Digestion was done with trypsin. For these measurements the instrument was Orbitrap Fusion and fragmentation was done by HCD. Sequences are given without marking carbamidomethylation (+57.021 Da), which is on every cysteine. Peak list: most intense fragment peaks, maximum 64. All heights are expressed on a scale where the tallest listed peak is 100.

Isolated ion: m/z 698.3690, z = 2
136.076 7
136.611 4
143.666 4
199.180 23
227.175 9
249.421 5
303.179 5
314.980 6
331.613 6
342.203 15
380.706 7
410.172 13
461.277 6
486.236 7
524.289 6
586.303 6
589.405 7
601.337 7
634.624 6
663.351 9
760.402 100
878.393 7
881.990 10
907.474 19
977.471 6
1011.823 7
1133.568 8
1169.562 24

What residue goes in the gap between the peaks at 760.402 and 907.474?
gap=147.072; residue=phenylalanine (F); residue mass=147.068

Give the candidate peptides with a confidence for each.
IIDFFPPYQQK (confident, 99%)

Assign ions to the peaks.
136.076 Y immonium, 199.180 a2, 227.175 b2, 342.203 b3, 380.706 y6++, 410.172 int. DFF, 486.236 int. PPYQ, 663.351 y5, 760.402 y6, 907.474 y7, 1169.562 y9

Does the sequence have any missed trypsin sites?
Missed cleavages: none.

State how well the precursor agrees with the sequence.
The m/z should be 698.3690 in theory, so the error is 0.0 ppm.